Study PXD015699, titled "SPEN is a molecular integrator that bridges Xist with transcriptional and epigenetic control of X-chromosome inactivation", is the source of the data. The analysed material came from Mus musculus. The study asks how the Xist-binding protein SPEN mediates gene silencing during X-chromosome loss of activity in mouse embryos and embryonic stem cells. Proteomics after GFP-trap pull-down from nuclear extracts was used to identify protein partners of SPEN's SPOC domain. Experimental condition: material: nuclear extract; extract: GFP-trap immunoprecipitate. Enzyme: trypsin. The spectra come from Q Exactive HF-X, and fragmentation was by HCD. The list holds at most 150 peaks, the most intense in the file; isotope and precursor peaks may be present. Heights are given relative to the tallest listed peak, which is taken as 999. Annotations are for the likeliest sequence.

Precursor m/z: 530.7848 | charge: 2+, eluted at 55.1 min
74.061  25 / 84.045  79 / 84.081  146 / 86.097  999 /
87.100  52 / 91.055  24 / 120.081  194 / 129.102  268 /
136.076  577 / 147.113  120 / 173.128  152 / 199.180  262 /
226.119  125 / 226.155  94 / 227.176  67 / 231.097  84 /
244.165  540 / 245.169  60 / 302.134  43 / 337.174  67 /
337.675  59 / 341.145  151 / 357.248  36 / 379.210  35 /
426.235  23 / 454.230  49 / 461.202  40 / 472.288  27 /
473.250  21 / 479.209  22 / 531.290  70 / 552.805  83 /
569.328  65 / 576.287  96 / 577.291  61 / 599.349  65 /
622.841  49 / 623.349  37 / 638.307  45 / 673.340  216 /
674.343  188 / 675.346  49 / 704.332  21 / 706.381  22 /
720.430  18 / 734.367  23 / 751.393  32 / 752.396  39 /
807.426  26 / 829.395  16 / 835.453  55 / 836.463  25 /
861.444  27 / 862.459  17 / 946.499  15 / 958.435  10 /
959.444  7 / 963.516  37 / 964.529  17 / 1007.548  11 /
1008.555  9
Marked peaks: 147.113 (y(1)) | 244.165 (y(2)) | 357.248 (y(3)) | 720.430 (y(6)) | 835.453 (y(7)) | 963.516 (y(8)) | 226.119 (b(2)) | 341.145 (b(3)) | 454.230 (b(4)) | 704.332 (b(6)) | 129.102 (y(1)-H2O) | 226.155 (y(2)-H2O) | 426.235 (a(4)) | 84.045 (Q-NH3 immonium) | 84.081 (K-NH3 immonium) | 86.097 (L/I immonium) | 136.076 (Y immonium) | 87.100 (L/I immonium M+1) | 245.169 (y(2) M+1) | 836.463 (y(7) M+1)
Proposed peptide: PQDISYLPK
How sure: firm
PTMs: none
Theoretical neutral mass: 1059.5601 Da
Mass error: -4.7 ppm
Intensity explained: 59%
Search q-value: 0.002
Source protein: Sal-like protein 4 (Sall4, Q8BX22)
Protein positions: 160-168
Taxon: Mus musculus
Observed mass: 1059.555 Da
Peptide ends: one end was not made by the enzyme
Order not fixed by the main ion series: S5-Y6